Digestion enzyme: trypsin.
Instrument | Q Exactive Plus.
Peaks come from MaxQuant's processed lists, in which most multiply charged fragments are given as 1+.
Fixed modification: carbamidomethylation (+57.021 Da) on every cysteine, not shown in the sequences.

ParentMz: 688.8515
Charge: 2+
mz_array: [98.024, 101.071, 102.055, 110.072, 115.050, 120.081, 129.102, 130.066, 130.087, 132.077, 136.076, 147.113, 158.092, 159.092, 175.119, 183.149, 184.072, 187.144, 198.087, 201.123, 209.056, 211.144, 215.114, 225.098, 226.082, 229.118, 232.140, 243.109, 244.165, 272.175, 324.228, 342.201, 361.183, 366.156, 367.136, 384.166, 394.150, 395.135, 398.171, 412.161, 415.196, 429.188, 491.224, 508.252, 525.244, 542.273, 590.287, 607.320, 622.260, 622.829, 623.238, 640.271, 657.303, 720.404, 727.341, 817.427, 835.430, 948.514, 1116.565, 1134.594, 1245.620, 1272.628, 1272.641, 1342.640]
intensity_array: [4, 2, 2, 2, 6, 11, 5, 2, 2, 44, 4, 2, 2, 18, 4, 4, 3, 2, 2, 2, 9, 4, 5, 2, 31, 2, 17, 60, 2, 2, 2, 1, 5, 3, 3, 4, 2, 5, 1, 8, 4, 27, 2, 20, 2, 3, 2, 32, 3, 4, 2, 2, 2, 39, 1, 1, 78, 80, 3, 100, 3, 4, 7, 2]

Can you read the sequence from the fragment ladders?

Neutral precursor mass: 1375.688 Da, from m/z 688.8515 at charge 2+.

Stepping through the y ions from the C-terminus, beginning from water plus a proton (19.018):
y1 175.119: +156.101 = R
y2 232.140: +57.021 = G
y3 361.183: +129.043 = E
y4 508.252: +147.069 = F
y5 607.320: +99.068 = V
y6 720.404: +113.084 = L/I
y7 835.430: +115.026 = D
y8 948.514: +113.084 = L/I
y9 1134.594: +186.080 = W
From the last y ion up to MH+: 242.10 = a gap consistent with N + Q

b-ion ladder, read starting at the N-terminus, from a single proton (1.007):
b2 243.109: +242.102 = a gap consistent with N + Q
b3 429.188: +186.079 = W
b4 542.273: +113.085 = L/I
b5 657.303: +115.030 = D

Reading, N- to C-terminus: <242.102>WLDLVFEGR (unresolved stretches are given as masses). Leu and Ile weigh the same, so both are written L.

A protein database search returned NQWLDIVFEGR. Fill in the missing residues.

- NQ: calculated 242.102, observed 242.102
Total: 1375.688 Da calculated, 1375.688 Da from the precursor.

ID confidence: confident, 99%
Matched peaks:
- 101.07: immonium Q
- 102.06: immonium E
- 120.08: immonium F
- 158.09: y1-17
- 159.09: immonium W
- 175.12: y1
- 201.12: internal LD-28
- 215.11: a2
- 225.10: b2-18
- 226.08: b2-17
- 229.12: internal LD
- 232.14: y2
- 243.11: b2
- 342.20: internal LDI
- 361.18: y3
- 412.16: b3-17
- 415.20: internal WLD
- 429.19: b3
- 491.22: y4-17
- 508.25: y4
- 525.24: b4-17
- 542.27: b4
- 590.29: y5-17
- 607.32: y5
- 622.83: y10-18(2+)
- 640.27: b5-17
- 657.30: b5
- 720.40: y6
- 817.43: y7-18
- 835.43: y7
- 948.51: y8
- 1134.59: y9
- 1245.62: y10-17